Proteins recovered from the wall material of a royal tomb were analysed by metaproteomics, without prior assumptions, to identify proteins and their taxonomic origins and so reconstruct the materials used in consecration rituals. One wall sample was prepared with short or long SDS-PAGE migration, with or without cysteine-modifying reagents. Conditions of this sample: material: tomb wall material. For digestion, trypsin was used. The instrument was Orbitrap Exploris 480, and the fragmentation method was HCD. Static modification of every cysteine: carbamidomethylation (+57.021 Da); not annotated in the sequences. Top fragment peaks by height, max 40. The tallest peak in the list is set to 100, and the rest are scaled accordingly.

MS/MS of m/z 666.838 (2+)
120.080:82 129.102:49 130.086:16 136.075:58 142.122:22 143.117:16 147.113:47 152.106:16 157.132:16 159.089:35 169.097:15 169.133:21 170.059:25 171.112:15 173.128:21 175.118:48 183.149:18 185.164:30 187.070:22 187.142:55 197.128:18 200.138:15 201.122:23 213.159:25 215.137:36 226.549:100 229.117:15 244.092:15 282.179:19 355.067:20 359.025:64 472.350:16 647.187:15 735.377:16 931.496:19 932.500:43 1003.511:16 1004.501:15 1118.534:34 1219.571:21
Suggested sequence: LTDDDWDLVIK
Estimated confidence: very strong
Other contenders: none found
Mods: none
Molecular formula: C60H93N13O21
Monoisotopic mass: 1331.6609 Da
Share of listed intensity explained: 29%
Cleavages seen: 5 of 10
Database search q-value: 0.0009
Observed mass: 1331.661 Da
Fragment matches: 129.102 y1-18, 130.086 y1-17, 147.113 y1, 159.089 imm(W), 187.142 a2, 197.128 b2-18, 215.137 b2, 472.350 y4, 1003.511 y8, 1118.534 y9, 1219.571 y10